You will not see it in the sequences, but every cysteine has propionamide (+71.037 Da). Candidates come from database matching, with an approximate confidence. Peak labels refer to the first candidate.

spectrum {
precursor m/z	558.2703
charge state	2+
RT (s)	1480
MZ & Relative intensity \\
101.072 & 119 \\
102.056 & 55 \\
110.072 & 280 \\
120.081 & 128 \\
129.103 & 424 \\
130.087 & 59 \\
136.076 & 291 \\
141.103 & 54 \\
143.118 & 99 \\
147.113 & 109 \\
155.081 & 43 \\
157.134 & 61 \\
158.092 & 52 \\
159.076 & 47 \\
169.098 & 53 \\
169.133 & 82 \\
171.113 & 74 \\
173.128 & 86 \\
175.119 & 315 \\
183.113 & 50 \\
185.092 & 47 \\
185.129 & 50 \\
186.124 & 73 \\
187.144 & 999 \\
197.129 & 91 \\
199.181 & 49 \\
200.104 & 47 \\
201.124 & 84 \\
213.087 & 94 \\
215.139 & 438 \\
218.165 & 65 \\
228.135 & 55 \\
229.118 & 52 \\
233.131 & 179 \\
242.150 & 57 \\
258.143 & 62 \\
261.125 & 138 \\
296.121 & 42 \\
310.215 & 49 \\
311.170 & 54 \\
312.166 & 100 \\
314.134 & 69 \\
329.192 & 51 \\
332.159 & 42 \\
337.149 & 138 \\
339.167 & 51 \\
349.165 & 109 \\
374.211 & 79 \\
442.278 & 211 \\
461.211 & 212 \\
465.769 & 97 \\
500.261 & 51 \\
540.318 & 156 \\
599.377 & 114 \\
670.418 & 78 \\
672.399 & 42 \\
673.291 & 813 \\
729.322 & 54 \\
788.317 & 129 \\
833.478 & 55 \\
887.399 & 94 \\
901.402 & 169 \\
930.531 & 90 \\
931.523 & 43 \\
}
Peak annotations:
* 175.119 = y1 +R
* 461.211 = y4 +NGD
* 673.291 = y6 +PD
* 337.149 = y6²⁺
* 788.317 = y7 +D
* 901.402 = y8 +L
* 215.139 = b2 +TL
* 158.092 = y1-NH3
* 197.129 = b2-H2O
* 310.215 = b3-H2O
* 187.144 = a2
* 185.092 = internal DP-CO
* 201.124 = internal LD-CO
* 213.087 = internal DP
* 229.118 = internal LD
Top candidate: TLLDPDNGDR
Estimated confidence: firm, 99%
PTMs: none
Elemental formula: C45H74N14O19
Intensity explained: 45%
Bonds covered: 5 of 9
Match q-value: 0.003
Order not fixed by the main ion series: T1-L2, P5-D6, N7-D9

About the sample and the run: Peptides were produced with trypsin as the protease. Source instrument: Q Exactive.